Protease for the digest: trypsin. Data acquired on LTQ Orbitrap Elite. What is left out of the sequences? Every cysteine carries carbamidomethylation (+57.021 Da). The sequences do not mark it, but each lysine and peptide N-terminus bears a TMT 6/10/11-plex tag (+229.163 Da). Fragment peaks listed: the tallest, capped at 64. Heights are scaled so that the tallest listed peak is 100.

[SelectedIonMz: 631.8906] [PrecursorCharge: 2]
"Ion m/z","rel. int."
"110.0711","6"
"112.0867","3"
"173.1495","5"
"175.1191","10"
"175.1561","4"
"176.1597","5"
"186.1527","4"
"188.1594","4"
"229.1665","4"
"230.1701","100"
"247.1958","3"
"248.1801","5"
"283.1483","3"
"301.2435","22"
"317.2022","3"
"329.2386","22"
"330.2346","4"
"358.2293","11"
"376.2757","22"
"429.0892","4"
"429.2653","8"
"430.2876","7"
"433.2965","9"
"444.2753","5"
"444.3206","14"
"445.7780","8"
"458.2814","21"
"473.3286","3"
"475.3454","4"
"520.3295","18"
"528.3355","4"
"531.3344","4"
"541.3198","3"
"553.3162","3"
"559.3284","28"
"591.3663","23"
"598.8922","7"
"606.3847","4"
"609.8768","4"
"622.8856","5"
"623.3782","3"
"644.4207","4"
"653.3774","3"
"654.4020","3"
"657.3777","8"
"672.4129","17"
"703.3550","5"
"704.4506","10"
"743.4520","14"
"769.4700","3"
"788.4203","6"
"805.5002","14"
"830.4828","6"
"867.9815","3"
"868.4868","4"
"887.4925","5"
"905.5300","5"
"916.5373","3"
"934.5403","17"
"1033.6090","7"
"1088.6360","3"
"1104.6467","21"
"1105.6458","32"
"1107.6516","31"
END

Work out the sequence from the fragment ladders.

The neutral mass is 1261.767 Da for the 2+ precursor at m/z 631.8906.

y ladder as read from the C-terminus, with water plus a proton (19.018) as the base:
y1 376.2757: +357.2579 = K(+229.16)
y2 433.2965: +57.0208 = G
y3 520.3295: +87.0330 = S
y4 591.3663: +71.0368 = A
y5 704.4506: +113.0843 = L/I
y6 805.5002: +101.0496 = T
y7 934.5403: +129.0401 = E
Taking the last y ion from MH+ leaves 328.23 = V with the terminal +229.16

Starting from a proton (1.007), the b series reads from the N-terminus:
b1 329.2386: +328.2313 = V with the terminal +229.16
b2 458.2814: +129.0428 = E
b3 559.3284: +101.0470 = T
b4 672.4129: +113.0845 = L/I
b5 743.4520: +71.0391 = A
b6 830.4828: +87.0308 = S
Remainder from the last b ion to MH+ minus water: 414.28 = a gap that fits G + K(+229.16) (order open)

VETIASGK is the matched peptide, and its calculated mass is 1261.765 Da. Telling L from I takes more than these masses.

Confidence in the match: 0.99
Labelled peaks:
230.1701: tag ion
301.2435: a1
329.2386: b1
376.2757: y1
430.2876: a2
433.2965: y2
458.2814: b2
520.3295: y3
531.3344: a3
541.3198: b3-H2O
559.3284: b3
591.3663: y4
622.8856: precursor-H2O++
623.3782: precursor-NH3++
644.4207: a4
654.4020: b4-H2O
672.4129: b4
704.4506: y5
743.4520: b5
805.5002: y6
830.4828: b6
916.5373: y7-H2O
934.5403: y7